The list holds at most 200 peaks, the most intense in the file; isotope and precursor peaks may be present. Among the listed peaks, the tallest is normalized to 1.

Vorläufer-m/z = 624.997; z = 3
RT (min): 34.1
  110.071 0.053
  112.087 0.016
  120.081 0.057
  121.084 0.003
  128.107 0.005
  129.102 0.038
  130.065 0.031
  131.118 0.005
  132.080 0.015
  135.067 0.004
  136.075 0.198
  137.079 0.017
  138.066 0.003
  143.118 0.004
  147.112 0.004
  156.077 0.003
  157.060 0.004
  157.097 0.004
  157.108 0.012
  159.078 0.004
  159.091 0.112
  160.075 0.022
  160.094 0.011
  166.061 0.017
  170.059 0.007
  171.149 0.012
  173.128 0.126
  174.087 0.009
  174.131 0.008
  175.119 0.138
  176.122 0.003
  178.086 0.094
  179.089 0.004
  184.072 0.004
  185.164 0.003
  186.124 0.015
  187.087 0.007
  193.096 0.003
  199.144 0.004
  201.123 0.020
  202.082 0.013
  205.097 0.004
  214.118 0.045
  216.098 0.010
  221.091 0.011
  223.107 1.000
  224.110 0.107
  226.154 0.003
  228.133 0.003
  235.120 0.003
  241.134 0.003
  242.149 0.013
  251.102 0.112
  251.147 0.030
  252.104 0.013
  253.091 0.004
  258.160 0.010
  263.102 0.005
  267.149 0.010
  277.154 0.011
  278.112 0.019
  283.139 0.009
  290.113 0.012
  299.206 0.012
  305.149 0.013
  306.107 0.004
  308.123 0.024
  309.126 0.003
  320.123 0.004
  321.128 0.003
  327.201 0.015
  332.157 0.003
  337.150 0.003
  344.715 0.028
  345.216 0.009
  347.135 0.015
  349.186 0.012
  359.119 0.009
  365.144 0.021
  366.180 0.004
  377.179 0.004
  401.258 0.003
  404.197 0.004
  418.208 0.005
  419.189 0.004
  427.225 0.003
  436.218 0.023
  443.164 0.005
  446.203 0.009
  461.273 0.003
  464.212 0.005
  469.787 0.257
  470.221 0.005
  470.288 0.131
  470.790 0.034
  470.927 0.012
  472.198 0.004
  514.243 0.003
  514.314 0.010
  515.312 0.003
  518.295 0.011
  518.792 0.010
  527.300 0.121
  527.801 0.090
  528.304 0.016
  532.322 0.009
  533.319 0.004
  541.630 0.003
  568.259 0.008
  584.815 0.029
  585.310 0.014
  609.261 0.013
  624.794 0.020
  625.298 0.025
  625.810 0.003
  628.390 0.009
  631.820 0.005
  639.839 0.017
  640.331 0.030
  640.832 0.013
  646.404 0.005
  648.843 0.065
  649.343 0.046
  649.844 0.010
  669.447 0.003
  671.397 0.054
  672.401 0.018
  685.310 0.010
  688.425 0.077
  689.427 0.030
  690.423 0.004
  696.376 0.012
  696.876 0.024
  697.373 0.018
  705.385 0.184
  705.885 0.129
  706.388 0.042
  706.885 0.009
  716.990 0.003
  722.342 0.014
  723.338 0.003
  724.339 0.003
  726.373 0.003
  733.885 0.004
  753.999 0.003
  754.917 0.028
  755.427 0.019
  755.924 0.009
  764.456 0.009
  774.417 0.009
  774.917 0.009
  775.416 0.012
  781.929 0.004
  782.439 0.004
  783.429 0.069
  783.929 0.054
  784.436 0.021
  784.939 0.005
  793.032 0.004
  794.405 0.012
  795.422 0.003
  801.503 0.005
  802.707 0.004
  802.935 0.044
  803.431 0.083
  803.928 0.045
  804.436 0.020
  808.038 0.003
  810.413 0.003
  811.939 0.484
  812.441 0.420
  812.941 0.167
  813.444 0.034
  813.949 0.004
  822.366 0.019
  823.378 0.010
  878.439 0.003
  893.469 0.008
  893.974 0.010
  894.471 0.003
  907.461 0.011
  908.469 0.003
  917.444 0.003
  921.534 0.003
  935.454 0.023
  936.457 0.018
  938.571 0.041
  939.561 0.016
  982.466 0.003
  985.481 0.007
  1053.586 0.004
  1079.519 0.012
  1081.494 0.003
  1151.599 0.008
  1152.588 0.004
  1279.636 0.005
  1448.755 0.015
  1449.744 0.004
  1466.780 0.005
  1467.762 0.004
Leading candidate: SYGGVIQDDHIPFLRR
Probability correct: 99%
Mods: none | Molecular formula: C84H129N25O24 | Theoretical neutral mass: 1871.9642 Da | Cleavages seen: 12 of 15 | From protein: Glutaminyl-peptide cyclotransferase (QPCT, Q16769) | Species: Homo sapiens
Fragment ions: 110.071 imm. H, 112.087 imm. R-NH3, 120.081 imm. F, 121.084 imm. F iso1, 129.102 internal GV-CO, 136.075 imm. Y, 137.079 imm. Y iso1, 157.097 internal GV, 157.108 y1-H2O, 175.119 y1, 176.122 y1 iso1, 193.096 internal YG-CO, 214.118 internal GGV, 221.091 internal YG, 223.107 a2, 224.110 a2 iso1, 242.149 internal IQ, 251.102 b2, 251.147 internal HI, 252.104 b2 iso1, 253.091 internal DH, 278.112 internal YGG, 290.113 b3-H2O, 308.123 b3, 309.126 b3 iso1, 327.201 internal GGVI, 337.150 a4, 344.715 y5++, 345.216 y5++ iso1, 347.135 b4-H2O, 359.119 internal QDD, 365.144 b4, 377.179 internal YGGV, 401.258 y6++, 436.218 a5, 446.203 b5-H2O, 461.273 y7-NH3++, 464.212 b5, 469.787 y7++, 470.288 y7++ iso1, 470.790 y7++ iso2, 514.314 internal PFLR, 518.295 y8-H2O++, 518.792 y8-H2O++ iso1, 527.300 y8++, 527.801 y8++ iso1, 528.304 y8++ iso2, 541.630 y14+++, 584.815 y9++, 639.839 y10-H2O++, 640.331 y10-NH3++, 640.832 y10-NH3++ iso1, 648.843 y10++, 649.343 y10++ iso1, 649.844 y10++ iso2, 671.397 y5-NH3, 672.401 y5-NH3 iso1, 688.425 y5, 689.427 y5 iso1, 696.376 y11-H2O++, 696.876 y11-NH3++, 697.373 y11-NH3++ iso1, 705.385 y11++, 705.885 y11++ iso1, 706.388 y11++ iso2, 706.885 y11++ iso3, 754.917 y12++, 774.417 y13-H2O++, 774.917 y13-H2O++ iso1, 775.416 y13-H2O++ iso2, 783.429 y13++, 783.929 y13++ iso1, 784.436 y13++ iso2, 784.939 y13++ iso3, 801.503 y6, 802.935 y14-H2O++, 803.431 y14-NH3++, 803.928 y14-NH3++ iso1, 804.436 y14-NH3++ iso2, 811.939 y14++, 812.441 y14++ iso1, 812.941 y14++ iso2, 813.444 y14++ iso3, 893.469 y15++, 893.974 y15++ iso1, 894.471 y15++ iso2, 921.534 y7-NH3, 938.571 y7, 1053.586 y8, 1151.599 y9-NH3

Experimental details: Species sampled: Homo sapiens. Recorded for this sample: material: urine; clinical group: healthy; extract: protein fraction (ultrafiltration retentate, digested); fraction: fraction 7-9; method: LC-MS/MS, Q Exactive. Precursors were fragmented using HCD.